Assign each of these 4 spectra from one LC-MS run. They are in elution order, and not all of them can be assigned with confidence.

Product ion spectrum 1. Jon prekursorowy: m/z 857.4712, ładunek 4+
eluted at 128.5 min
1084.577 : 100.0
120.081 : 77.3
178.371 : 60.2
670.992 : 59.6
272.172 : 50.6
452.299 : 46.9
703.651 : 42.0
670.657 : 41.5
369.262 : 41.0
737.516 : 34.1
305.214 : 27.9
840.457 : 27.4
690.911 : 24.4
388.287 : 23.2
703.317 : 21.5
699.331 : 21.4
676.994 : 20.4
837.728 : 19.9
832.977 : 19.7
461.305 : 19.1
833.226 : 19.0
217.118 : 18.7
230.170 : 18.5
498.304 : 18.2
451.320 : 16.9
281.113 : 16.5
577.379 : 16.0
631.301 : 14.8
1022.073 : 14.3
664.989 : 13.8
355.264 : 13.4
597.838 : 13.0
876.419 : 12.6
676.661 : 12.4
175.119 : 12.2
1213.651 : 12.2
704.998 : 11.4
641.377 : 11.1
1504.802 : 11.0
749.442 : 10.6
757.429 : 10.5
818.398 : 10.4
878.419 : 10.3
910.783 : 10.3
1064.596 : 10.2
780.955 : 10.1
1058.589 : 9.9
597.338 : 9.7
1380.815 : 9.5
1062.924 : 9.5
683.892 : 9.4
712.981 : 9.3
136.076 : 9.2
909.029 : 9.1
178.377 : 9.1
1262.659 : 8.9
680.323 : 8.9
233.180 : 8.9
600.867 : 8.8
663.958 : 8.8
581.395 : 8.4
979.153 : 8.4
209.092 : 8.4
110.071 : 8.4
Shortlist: {"(tmtpro)-K(tmtpro)PS(ph)PAESPELWK(tmtpro)PFPAIASEPR": "probable"}
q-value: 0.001; Taxon: Mus musculus
Peaks accounted for:
1084.577 : 100.0 (y10)
120.081 : 77.3 (F immonium)
178.371 : 60.2 (n/a)
670.992 : 59.6 (n/a)
272.172 : 50.6 (y2)
452.299 : 46.9 (b3-H3PO4^2+)
703.651 : 42.0 (n/a)
670.657 : 41.5 (n/a)
369.262 : 41.0 (b1^2+)
737.516 : 34.1 (b1)
305.214 : 27.9 (whole tag)
840.457 : 27.4 (y8)
690.911 : 24.4 (n/a)
388.287 : 23.2 (n/a)
703.317 : 21.5 (n/a)
699.331 : 21.4 (n/a)
676.994 : 20.4 (n/a)
837.728 : 19.9 (n/a)
832.977 : 19.7 (p-H3PO4^4+)
461.305 : 19.1 (n/a)
833.226 : 19.0 (p-H3PO4^4+ iso1)
217.118 : 18.7 (n/a)
230.170 : 18.5 (n/a)
498.304 : 18.2 (n/a)
451.320 : 16.9 (n/a)
281.113 : 16.5 (n/a)
577.379 : 16.0 (n/a)
631.301 : 14.8 (n/a)
1022.073 : 14.3 (n/a)
664.989 : 13.8 (n/a)
355.264 : 13.4 (n/a)
597.838 : 13.0 (n/a)
876.419 : 12.6 (n/a)
676.661 : 12.4 (n/a)
175.119 : 12.2 (y1)
1213.651 : 12.2 (y19^2+)
704.998 : 11.4 (n/a)
641.377 : 11.1 (n/a)
1504.802 : 11.0 (n/a)
749.442 : 10.6 (n/a)
757.429 : 10.5 (b9-H3PO4^2+)
818.398 : 10.4 (n/a)
878.419 : 10.3 (n/a)
910.783 : 10.3 (n/a)
1064.596 : 10.2 (n/a)
780.955 : 10.1 (n/a)
1058.589 : 9.9 (n/a)
597.338 : 9.7 (PFPAIA internal)
1380.815 : 9.5 (n/a)
1062.924 : 9.5 (n/a)
683.892 : 9.4 (n/a)
712.981 : 9.3 (n/a)
136.076 : 9.2 (n/a)
909.029 : 9.1 (n/a)
178.377 : 9.1 (n/a)
1262.659 : 8.9 (n/a)
680.323 : 8.9 (n/a)
233.180 : 8.9 (n/a)
600.867 : 8.8 (b6-H3PO4^2+)
663.958 : 8.8 (n/a)
581.395 : 8.4 (n/a)
979.153 : 8.4 (n/a)
209.092 : 8.4 (n/a)
110.071 : 8.4 (n/a)

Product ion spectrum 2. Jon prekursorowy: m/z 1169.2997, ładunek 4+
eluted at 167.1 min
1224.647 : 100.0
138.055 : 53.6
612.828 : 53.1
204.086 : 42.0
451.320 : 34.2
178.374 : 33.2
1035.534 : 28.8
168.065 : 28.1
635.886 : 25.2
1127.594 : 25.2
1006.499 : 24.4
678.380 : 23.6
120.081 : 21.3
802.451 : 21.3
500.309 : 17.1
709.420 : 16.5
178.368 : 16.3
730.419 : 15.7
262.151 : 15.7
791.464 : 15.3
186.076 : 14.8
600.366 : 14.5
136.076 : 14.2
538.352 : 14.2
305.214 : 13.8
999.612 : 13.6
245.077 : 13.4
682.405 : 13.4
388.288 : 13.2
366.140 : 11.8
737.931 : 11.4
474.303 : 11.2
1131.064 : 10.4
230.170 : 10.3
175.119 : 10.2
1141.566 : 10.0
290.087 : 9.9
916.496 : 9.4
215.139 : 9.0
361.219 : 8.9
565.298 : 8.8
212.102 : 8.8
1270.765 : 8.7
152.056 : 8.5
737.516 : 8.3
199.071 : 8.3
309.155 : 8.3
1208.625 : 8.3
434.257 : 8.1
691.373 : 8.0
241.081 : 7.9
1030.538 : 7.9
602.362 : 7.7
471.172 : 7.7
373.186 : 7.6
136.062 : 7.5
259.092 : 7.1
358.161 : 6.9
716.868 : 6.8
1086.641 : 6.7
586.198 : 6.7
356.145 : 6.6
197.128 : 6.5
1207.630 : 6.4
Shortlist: {"(tmtpro)-K(tmtpro)FDSIAFGESQS(ph)EDEQFENDLETDPPNWQQLVSR": "uncertain", "(tmtpro)-K(tmtpro)FDSIAFGES(ph)QSEDEQFENDLETDPPNWQQLVSR": "uncertain"}
Taxon: Mus musculus
Peaks accounted for, taking the likeliest candidate:
1224.647 : 100.0 (y10)
138.055 : 53.6 (n/a)
612.828 : 53.1 (y10^2+)
204.086 : 42.0 (n/a)
451.320 : 34.2 (n/a)
178.374 : 33.2 (n/a)
1035.534 : 28.8 (n/a)
168.065 : 28.1 (n/a)
635.886 : 25.2 (b6^2+)
1127.594 : 25.2 (y9)
1006.499 : 24.4 (n/a)
678.380 : 23.6 (n/a)
120.081 : 21.3 (F immonium)
802.451 : 21.3 (b9^2+)
500.309 : 17.1 (b3^2+)
709.420 : 16.5 (b7^2+)
178.368 : 16.3 (n/a)
730.419 : 15.7 (y6)
262.151 : 15.7 (y2)
791.464 : 15.3 (n/a)
186.076 : 14.8 (n/a)
600.366 : 14.5 (b5^2+)
136.076 : 14.2 (n/a)
538.352 : 14.2 (n/a)
305.214 : 13.8 (whole tag)
999.612 : 13.6 (b3)
245.077 : 13.4 (ED internal)
682.405 : 13.4 (n/a)
388.288 : 13.2 (n/a)
366.140 : 11.8 (n/a)
737.931 : 11.4 (b8^2+)
474.303 : 11.2 (y4)
1131.064 : 10.4 (b15-H3PO4^2+)
230.170 : 10.3 (n/a)
175.119 : 10.2 (y1)
1141.566 : 10.0 (n/a)
290.087 : 9.9 (n/a)
916.496 : 9.4 (y7)
215.139 : 9.0 (n/a)
361.219 : 8.9 (y3)
565.298 : 8.8 (n/a)
212.102 : 8.8 (PN internal)
1270.765 : 8.7 (b6)
152.056 : 8.5 (n/a)
737.516 : 8.3 (b1)
199.071 : 8.3 (n/a)
309.155 : 8.3 (PPN internal)
1208.625 : 8.3 (y10-NH3 iso1)
434.257 : 8.1 (n/a)
691.373 : 8.0 (n/a)
241.081 : 7.9 (n/a)
1030.538 : 7.9 (y8)
602.362 : 7.7 (y5)
471.172 : 7.7 (n/a)
373.186 : 7.6 (n/a)
136.062 : 7.5 (n/a)
259.092 : 7.1 (n/a)
358.161 : 6.9 (DLE internal)
716.868 : 6.8 (n/a)
1086.641 : 6.7 (b4)
586.198 : 6.7 (n/a)
356.145 : 6.6 (n/a)
197.128 : 6.5 (n/a)
1207.630 : 6.4 (y10-NH3)

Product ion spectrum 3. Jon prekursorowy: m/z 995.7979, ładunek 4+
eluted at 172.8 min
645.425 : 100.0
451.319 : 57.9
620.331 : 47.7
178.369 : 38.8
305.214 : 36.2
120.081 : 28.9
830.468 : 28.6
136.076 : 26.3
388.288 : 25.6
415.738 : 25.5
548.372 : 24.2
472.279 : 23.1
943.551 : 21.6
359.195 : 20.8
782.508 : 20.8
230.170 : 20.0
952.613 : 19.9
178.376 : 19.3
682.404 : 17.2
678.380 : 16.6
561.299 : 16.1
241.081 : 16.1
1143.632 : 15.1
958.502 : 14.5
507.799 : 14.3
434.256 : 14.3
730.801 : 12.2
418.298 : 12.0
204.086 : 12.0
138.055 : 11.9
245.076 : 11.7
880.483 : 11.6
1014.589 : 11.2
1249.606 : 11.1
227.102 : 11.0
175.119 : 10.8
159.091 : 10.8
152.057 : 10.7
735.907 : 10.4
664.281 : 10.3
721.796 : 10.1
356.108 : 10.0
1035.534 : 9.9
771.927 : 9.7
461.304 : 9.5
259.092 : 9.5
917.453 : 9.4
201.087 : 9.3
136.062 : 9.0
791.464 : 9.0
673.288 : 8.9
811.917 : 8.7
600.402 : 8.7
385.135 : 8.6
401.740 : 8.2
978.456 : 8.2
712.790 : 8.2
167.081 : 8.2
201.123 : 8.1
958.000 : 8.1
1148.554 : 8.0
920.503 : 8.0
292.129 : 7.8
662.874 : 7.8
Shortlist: {"(tmtpro)-NSNPIIAELSQAMNSGTVLSK(tmtpro)PS(ph)PPLPPK(tmtpro)": "uncertain", "(tmtpro)-NSNPIIAELSQAMNS(ph)GTVLSK(tmtpro)PSPPLPPK(tmtpro)": "outside chance", "(tmtpro)-NSNPIIAELS(ph)QAMNSGTVLSK(tmtpro)PSPPLPPK(tmtpro)": "outside chance", "(tmtpro)-NSNPIIAELSQAMNSGT(ph)VLSK(tmtpro)PSPPLPPK(tmtpro)": "outside chance"}
Taxon: Mus musculus
Peaks accounted for, taking the likeliest candidate:
645.425 : 100.0 (y3)
451.319 : 57.9 (y1)
620.331 : 47.7 (b3)
178.369 : 38.8 (n/a)
305.214 : 36.2 (whole tag)
120.081 : 28.9 (n/a)
830.468 : 28.6 (b5)
136.076 : 26.3 (n/a)
388.288 : 25.6 (n/a)
415.738 : 25.5 (n/a)
548.372 : 24.2 (y2)
472.279 : 23.1 (n/a)
943.551 : 21.6 (b6)
359.195 : 20.8 (n/a)
782.508 : 20.8 (n/a)
230.170 : 20.0 (n/a)
952.613 : 19.9 (y6)
178.376 : 19.3 (n/a)
682.404 : 17.2 (n/a)
678.380 : 16.6 (n/a)
561.299 : 16.1 (n/a)
241.081 : 16.1 (n/a)
1143.632 : 15.1 (b8)
958.502 : 14.5 (n/a)
507.799 : 14.3 (n/a)
434.256 : 14.3 (n/a)
730.801 : 12.2 (n/a)
418.298 : 12.0 (n/a)
204.086 : 12.0 (n/a)
138.055 : 11.9 (n/a)
245.076 : 11.7 (n/a)
880.483 : 11.6 (n/a)
1014.589 : 11.2 (b7)
1249.606 : 11.1 (n/a)
227.102 : 11.0 (n/a)
175.119 : 10.8 (n/a)
159.091 : 10.8 (n/a)
152.057 : 10.7 (n/a)
735.907 : 10.4 (n/a)
664.281 : 10.3 (n/a)
721.796 : 10.1 (n/a)
356.108 : 10.0 (n/a)
1035.534 : 9.9 (n/a)
771.927 : 9.7 (n/a)
461.304 : 9.5 (n/a)
259.092 : 9.5 (n/a)
917.453 : 9.4 (n/a)
201.087 : 9.3 (n/a)
136.062 : 9.0 (n/a)
791.464 : 9.0 (n/a)
673.288 : 8.9 (n/a)
811.917 : 8.7 (n/a)
600.402 : 8.7 (n/a)
385.135 : 8.6 (n/a)
401.740 : 8.2 (n/a)
978.456 : 8.2 (n/a)
712.790 : 8.2 (n/a)
167.081 : 8.2 (n/a)
201.123 : 8.1 (n/a)
958.000 : 8.1 (n/a)
1148.554 : 8.0 (n/a)
920.503 : 8.0 (n/a)
292.129 : 7.8 (n/a)
662.874 : 7.8 (n/a)

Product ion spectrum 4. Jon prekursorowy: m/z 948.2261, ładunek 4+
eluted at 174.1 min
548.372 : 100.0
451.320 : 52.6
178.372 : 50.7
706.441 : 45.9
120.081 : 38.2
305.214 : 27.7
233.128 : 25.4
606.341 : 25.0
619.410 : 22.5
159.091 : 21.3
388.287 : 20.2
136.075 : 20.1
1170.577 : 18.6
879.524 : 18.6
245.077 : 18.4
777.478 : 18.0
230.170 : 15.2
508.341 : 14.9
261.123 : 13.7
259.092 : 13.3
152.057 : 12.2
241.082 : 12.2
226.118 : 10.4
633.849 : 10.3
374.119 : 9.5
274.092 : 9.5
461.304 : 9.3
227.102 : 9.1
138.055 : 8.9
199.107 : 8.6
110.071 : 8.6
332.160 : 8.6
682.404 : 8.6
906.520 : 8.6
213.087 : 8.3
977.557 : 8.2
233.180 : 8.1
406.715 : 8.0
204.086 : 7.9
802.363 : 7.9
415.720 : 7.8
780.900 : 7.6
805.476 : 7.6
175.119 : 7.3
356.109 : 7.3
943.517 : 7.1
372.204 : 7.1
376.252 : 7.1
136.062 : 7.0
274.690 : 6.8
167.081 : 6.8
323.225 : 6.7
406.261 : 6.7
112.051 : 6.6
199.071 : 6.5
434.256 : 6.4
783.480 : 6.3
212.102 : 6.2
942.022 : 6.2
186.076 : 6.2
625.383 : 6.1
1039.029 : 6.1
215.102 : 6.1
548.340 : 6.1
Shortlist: {"(tmtpro)-SVDHSIPRS(ph)PVELEEDFDVIFDPYAPK(tmtpro)": "favoured", "(tmtpro)-SVDHS(ph)IPRSPVELEEDFDVIFDPYAPK(tmtpro)": "outside chance"}
Taxon: Mus musculus
Peaks accounted for, taking the likeliest candidate:
548.372 : 100.0 (y2)
451.320 : 52.6 (y1)
178.372 : 50.7 (n/a)
706.441 : 45.9 (n/a)
120.081 : 38.2 (F immonium)
305.214 : 27.7 (whole tag)
233.128 : 25.4 (n/a)
606.341 : 25.0 (b3)
619.410 : 22.5 (y3)
159.091 : 21.3 (n/a)
388.287 : 20.2 (n/a)
136.075 : 20.1 (Y immonium)
1170.577 : 18.6 (n/a)
879.524 : 18.6 (y5)
245.077 : 18.4 (n/a)
777.478 : 18.0 (n/a)
230.170 : 15.2 (n/a)
508.341 : 14.9 (n/a)
261.123 : 13.7 (n/a)
259.092 : 13.3 (n/a)
152.057 : 12.2 (n/a)
241.082 : 12.2 (n/a)
226.118 : 10.4 (n/a)
633.849 : 10.3 (n/a)
374.119 : 9.5 (EED internal)
274.092 : 9.5 (n/a)
461.304 : 9.3 (n/a)
227.102 : 9.1 (n/a)
138.055 : 8.9 (n/a)
199.107 : 8.6 (n/a)
110.071 : 8.6 (H immonium)
332.160 : 8.6 (PYA internal)
682.404 : 8.6 (n/a)
906.520 : 8.6 (n/a)
213.087 : 8.3 (n/a)
977.557 : 8.2 (n/a)
233.180 : 8.1 (n/a)
406.715 : 8.0 (b5-H2O^2+)
204.086 : 7.9 (n/a)
802.363 : 7.9 (n/a)
415.720 : 7.8 (b5^2+)
780.900 : 7.6 (n/a)
805.476 : 7.6 (n/a)
175.119 : 7.3 (n/a)
356.109 : 7.3 (EED-H2O internal)
943.517 : 7.1 (b6)
372.204 : 7.1 (b4^2+)
376.252 : 7.1 (n/a)
136.062 : 7.0 (n/a)
274.690 : 6.8 (y2^2+)
167.081 : 6.8 (n/a)
323.225 : 6.7 (n/a)
406.261 : 6.7 (n/a)
112.051 : 6.6 (n/a)
199.071 : 6.5 (n/a)
434.256 : 6.4 (n/a)
783.480 : 6.3 (n/a)
212.102 : 6.2 (n/a)
942.022 : 6.2 (n/a)
186.076 : 6.2 (n/a)
625.383 : 6.1 (n/a)
1039.029 : 6.1 (b16-H3PO4^2+)
215.102 : 6.1 (n/a)
548.340 : 6.1 (n/a)

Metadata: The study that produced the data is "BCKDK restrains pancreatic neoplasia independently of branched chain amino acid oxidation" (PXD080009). organism=Mus musculus. Conditions of this sample: material: pancreas tissue; extract: phosphopeptide enrichment (Fe-NTA). Digestion protease: trypsin. Acquisition details: instrument Orbitrap Fusion Lumos, fragmentation HCD.